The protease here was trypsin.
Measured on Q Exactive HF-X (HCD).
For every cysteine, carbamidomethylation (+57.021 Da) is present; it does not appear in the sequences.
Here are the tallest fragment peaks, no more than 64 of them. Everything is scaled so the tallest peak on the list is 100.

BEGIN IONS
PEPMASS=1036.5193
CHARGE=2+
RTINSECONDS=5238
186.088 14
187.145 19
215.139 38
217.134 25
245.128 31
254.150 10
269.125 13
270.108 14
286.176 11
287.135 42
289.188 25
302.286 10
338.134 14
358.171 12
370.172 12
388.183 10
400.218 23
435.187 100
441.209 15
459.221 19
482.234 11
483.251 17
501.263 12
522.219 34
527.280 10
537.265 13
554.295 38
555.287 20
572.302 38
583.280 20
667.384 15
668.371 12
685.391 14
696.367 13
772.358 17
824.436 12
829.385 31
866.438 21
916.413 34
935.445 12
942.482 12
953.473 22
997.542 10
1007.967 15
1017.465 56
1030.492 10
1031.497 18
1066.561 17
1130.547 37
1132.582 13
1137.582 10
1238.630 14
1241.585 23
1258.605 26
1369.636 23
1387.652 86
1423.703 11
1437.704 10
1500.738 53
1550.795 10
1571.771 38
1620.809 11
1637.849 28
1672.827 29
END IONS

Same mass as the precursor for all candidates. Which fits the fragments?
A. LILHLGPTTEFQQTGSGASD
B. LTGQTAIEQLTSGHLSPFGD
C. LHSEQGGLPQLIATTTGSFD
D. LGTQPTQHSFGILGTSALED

Answer: B

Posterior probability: 0.99
Fragment assignments: y3 +FGD 338.134, y4 +P 435.187, y5 +S 522.219, y7 +HL 772.358, y8 +G 829.385, y9 +S 916.413, y10 +T 1017.465, y11 +L 1130.547, y12 +Q 1258.605, y13 +E 1387.652, y14 +I 1500.738, y15 +A 1571.771, y16 +T 1672.827, b2 +LT 215.139, b4 +GQ 400.218, b5 +T 501.263, b6 +A 572.302, b7 +I 685.391, b9 +EQ 942.482, b16 1637.849, y12-NH3 1241.585, y13-H2O 1369.636, b3-H2O 254.150, b5-H2O 483.251, b6-H2O 554.295, b7-H2O 667.384, b16-NH3 1620.809, a2 187.145, internal GQ 186.088, internal PF-CO 217.134, internal PF 245.128, internal TGQ-H2O 269.125, internal TAI 286.176, internal TGQ 287.135, internal GQTA 358.171, internal TGQT 388.183